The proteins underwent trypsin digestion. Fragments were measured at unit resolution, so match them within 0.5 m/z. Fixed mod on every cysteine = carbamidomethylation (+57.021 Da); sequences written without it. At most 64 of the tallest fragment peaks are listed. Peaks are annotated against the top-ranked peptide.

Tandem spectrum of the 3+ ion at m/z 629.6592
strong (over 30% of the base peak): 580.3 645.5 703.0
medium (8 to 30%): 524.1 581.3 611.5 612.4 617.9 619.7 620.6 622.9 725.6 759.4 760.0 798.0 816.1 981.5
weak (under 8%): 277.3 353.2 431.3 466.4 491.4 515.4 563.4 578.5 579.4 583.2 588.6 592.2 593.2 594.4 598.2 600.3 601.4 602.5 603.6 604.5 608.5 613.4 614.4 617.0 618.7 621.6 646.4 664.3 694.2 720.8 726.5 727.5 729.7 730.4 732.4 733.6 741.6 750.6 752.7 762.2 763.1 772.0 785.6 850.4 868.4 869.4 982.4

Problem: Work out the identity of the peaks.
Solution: 645.5 y10^2, 703.0 y11^2, 816.1 y13^2, 759.4 y12^2 or y6-H2O, 798.0 b13-H2O^2, 664.3 y5, 598.2 b5

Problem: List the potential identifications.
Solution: QQILDLRDQLMEEQK [firm, 99%]

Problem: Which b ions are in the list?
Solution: b5.

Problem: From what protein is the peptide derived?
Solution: Sarcolemmal membrane-associated protein (A0A8W8M6G1), residues 702 to 716 (other genes whose proteins hold it: 1).

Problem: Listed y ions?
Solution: y5, y10, y11 and y13.